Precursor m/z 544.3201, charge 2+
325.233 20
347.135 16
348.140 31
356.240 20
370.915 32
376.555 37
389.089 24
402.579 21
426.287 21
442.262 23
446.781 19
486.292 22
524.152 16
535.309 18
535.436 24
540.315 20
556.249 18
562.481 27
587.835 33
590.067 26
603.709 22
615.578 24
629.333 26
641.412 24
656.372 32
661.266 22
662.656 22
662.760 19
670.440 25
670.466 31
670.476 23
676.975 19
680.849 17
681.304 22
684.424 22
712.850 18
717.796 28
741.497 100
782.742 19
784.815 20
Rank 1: MSQALGRIVL
Match confidence: toss-up
Other candidates: none found
Precursor neutral mass: 1086.626 Da
Annotated peaks: 347.135 [b3+]; 535.309 [precursor-H2O++]; 670.466 [y6+]; 741.497 [y7+]

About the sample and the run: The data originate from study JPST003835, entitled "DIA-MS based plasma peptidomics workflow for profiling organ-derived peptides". The sample material stems from Mus musculus. The sample: material: liver; extract: endogenous peptide extract. Protease: none. Data were collected on timsTOF HT.